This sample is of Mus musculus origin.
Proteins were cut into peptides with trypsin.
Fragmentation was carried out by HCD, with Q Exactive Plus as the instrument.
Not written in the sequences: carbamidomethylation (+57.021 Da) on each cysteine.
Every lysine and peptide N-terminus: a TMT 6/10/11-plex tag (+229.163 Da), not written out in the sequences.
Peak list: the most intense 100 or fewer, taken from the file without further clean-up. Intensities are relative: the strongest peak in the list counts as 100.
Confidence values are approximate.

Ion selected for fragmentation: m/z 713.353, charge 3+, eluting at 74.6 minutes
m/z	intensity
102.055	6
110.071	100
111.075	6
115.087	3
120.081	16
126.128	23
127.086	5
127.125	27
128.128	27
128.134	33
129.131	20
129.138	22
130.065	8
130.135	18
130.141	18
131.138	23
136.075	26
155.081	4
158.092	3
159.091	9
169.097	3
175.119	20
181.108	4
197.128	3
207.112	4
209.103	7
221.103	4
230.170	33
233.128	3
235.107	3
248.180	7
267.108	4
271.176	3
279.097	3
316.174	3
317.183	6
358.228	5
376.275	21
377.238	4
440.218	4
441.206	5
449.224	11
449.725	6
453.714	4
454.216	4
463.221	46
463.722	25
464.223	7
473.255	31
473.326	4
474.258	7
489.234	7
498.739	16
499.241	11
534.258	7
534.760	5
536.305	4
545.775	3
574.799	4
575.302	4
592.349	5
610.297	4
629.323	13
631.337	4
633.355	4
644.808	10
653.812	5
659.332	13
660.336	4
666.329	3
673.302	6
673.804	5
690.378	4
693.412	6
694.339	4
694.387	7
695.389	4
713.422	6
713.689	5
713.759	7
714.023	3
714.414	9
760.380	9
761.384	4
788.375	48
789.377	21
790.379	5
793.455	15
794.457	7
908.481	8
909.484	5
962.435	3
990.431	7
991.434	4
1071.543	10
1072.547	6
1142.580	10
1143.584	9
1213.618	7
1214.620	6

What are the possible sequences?
  QDWEHAAYDVSFATIR 99%

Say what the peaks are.
110.07 immonium H, 788.38 b4, 463.22 b5++, 230.17 intact tag, 128.13 reporter, 473.26 b2, 127.13 reporter, 128.13 reporter, 136.08 immonium Y, 463.72 b5++ iso1, 126.13 reporter, 131.14 reporter, 129.14 reporter, 789.38 b4 iso1, 129.13 reporter, 175.12 y1, 130.14 reporter, 130.14 reporter, 498.74 b6++, 120.08 immonium F, 793.46 y7, 659.33 b3, 499.24 b6++ iso1, 1142.58 y10, 1071.54 y9, 1143.58 y10 iso1, 760.38 a4, 159.09 immonium W, 908.48 y8, 794.46 y7 iso1, 209.10 internal HA, 1213.62 y11, 464.22 b5++ iso2, 474.26 b2 iso1, 694.39 y6, 534.26 b7++, 1072.55 y9 iso1, 1214.62 y11 iso1, 673.30 b9++, 102.06 immonium E, 111.08 immonium H iso1, 358.23 b1, 673.80 b9++ iso1, 534.76 b7++ iso1, 909.48 y8 iso1, 790.38 b4 iso2, 181.11 internal HA-CO, 660.34 b3 iso1, 695.39 y6 iso1, 267.11 internal EH, 631.34 a3, 761.38 a4 iso1, 207.11 internal AY-CO, 454.22 b5-H2O++, 271.18 y2-NH3, 158.09 y1-NH3, 279.10 internal YD, 235.11 internal AY

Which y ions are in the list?
y1, y6, y7, y8, y9, y10 and y11.